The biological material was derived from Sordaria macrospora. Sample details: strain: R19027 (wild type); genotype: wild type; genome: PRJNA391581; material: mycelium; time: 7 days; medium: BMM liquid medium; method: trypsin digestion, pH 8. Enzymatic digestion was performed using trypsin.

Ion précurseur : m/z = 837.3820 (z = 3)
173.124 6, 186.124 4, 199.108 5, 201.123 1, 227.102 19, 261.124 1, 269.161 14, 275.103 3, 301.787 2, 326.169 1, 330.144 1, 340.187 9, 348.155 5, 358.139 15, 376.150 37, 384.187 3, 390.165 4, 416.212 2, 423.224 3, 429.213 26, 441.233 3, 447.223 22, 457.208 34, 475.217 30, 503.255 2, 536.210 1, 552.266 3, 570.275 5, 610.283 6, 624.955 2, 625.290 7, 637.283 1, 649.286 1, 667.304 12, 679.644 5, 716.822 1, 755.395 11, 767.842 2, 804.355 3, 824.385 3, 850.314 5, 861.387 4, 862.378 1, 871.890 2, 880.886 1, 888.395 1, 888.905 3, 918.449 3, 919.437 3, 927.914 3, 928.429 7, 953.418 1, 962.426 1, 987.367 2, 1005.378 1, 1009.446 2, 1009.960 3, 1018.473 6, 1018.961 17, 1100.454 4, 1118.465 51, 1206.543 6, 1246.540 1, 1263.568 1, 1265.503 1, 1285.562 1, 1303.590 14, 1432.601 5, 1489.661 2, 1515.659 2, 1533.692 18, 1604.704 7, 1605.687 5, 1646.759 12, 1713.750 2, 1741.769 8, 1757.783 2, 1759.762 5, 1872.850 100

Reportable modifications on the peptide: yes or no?
Yes, the peptide has cyclisation to pyroglutamate on the N-terminus and carbamidomethylation on C14.

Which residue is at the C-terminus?
Leucine or isoleucine (L/I).

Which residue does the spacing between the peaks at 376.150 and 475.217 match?
Here the gap is 99.067, a match for valine (V) with its residue mass of 99.068.

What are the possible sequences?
{"(-17.03)-QYTVYPEITEGKPC(+57.02)GHGPEDHI": "99%"}

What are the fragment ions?
  1872.850 y17
  1118.465 y10
  376.150 b3
  457.208 b4-H2O
  475.217 b4
  447.223 a4
  227.102 int. PE
  1533.692 y14
  358.139 b3-H2O
  269.161 y2
  1303.590 y12
  667.304 y6
  1646.759 y15
  340.187 int. PEI
  928.429 y17-NH3 2+
  1018.473 y18 2+
  610.283 y5
  570.275 int. PEITE
  199.108 int. PE-CO
  348.155 a3
  390.165 int. YPE
  186.124 int. GK
  861.387 y8
  1100.454 y10-H2O
  1009.960 y18-NH3 2+
  441.233 int. PEIT
  927.914 y17-H2O 2+
  804.355 y7
  275.103 b2
  384.187 y3
  1757.783 y16-H2O
  1515.659 y14-H2O
  416.212 int. TEGK
  1009.446 y18-H2O 2+
  261.124 int. YP
  201.123 int. TV
  1285.562 y12-H2O
  649.286 y6-H2O
  888.395 y16 2+
  716.822 y13 2+

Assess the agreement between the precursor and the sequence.
+0.9 ppm, based on a calculated m/z of 837.3813.

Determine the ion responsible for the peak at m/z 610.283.
That's y5 at m/z 610.283, in other words the last 5 residues (PEDHI), charge 1+.

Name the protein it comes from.
tyrosinase (SMACR_01459, A0A8S8ZTB1), residues 723 to 744.